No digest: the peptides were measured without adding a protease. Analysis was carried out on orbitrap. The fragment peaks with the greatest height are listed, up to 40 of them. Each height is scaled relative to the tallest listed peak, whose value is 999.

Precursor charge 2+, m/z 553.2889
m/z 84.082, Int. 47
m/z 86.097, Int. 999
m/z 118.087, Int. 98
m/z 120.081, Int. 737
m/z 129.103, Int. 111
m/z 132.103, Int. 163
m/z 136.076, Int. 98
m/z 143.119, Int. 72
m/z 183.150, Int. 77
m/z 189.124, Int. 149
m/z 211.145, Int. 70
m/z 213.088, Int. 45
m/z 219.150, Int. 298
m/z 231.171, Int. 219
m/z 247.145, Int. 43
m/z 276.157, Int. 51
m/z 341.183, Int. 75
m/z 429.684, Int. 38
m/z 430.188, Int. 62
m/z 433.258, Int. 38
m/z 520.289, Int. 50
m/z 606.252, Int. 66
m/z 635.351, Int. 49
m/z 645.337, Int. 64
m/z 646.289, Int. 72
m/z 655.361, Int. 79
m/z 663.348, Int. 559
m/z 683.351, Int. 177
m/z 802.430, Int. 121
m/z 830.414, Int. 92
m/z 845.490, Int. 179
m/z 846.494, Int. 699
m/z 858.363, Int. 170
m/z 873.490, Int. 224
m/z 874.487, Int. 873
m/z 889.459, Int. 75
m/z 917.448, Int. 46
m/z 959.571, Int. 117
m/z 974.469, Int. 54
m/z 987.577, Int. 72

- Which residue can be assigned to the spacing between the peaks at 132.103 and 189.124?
  The gap equals 57.021 and corresponds to glycine (G), which has a residue mass of 57.021.

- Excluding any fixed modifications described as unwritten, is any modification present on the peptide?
  No reportable modification.

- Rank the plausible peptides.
  RYISYFSGL, 0.99

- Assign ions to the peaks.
  imm. L/I 86.097, imm. F 120.081, y1 132.103, imm. Y 136.076, y2 189.124, y3 276.157, b3 433.258, b4 520.289, a5 655.361, b5 683.351, a6 802.430, b6 830.414, a7 889.459, b7 917.448, b8 974.469